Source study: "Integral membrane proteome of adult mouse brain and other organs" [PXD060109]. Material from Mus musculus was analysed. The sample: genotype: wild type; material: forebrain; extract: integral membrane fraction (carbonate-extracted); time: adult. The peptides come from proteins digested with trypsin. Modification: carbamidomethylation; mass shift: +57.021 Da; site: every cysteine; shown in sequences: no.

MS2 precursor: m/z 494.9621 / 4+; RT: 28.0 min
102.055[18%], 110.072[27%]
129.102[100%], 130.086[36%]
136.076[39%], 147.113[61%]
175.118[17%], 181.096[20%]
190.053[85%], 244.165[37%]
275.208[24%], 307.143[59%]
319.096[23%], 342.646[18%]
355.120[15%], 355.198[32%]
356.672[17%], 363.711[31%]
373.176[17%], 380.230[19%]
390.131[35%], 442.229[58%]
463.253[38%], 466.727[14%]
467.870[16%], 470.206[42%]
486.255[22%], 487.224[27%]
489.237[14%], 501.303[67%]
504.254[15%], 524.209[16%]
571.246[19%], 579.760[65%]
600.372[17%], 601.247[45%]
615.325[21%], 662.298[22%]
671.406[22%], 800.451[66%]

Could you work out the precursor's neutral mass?
The expression (m/z − 1.00728) × 4 evaluates to 1975.819 Da.

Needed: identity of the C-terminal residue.
K = lysine.

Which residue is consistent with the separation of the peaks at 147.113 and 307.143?
gap=160.030; residue=cysteine (C) with carbamidomethylation; residue mass=160.031

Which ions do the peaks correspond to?
129.102 y1-H2O+ | 579.760 b10++ | 147.113 y1+ | 307.143 y2+ | 601.247 y4+ | 470.206 y3+ | 136.076 imm(Y) | 130.086 y1-NH3+ | 487.224 b4+ | 615.325 b5+ | 571.246 b10-NH3++ | 102.055 imm(E) | 356.672 b6-NH3++

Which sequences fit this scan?
#1 RSENKNEGQDAM[Oxidation]MYCK (confidence 0.95)

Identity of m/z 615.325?
m/z 615.325 is identified as b5+, representing the first 5 residues (RSENK), charge 1+.

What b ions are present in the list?
b4, b5 and b10.

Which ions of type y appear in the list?
y1, y2, y3 and y4.